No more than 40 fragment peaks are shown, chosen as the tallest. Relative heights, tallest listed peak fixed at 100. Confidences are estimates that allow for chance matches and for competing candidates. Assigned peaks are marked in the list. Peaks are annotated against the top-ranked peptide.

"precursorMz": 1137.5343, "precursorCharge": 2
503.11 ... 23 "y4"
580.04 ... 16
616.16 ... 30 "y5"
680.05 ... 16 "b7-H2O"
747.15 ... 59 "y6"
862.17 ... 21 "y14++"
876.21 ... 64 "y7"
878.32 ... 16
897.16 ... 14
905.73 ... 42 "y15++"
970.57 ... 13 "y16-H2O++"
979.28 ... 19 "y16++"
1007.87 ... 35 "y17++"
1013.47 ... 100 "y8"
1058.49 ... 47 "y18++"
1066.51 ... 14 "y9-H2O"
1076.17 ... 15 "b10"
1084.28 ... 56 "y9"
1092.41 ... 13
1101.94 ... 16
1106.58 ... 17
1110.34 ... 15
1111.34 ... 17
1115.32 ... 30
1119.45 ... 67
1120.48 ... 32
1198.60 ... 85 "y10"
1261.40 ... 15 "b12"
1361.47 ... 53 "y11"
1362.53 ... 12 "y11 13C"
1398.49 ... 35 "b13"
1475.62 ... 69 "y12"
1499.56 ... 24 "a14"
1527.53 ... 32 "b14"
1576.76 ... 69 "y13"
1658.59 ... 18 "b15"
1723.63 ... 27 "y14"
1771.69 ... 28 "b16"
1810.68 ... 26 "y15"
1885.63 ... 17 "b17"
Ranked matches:
1. TGTGFSFTNYNAHEMLNTIR 99%
Modifications: none
Precursor error: +0.2 ppm
Share of listed intensity explained: 81%
Bond coverage: 16 of 19
Neutral mass: 2273.054 Da

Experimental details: Digestion was done with trypsin. Fragmentation was carried out by CID, with Orbitrap Fusion Lumos as the instrument. Fragment masses are of low resolution, good to about 0.5 m/z.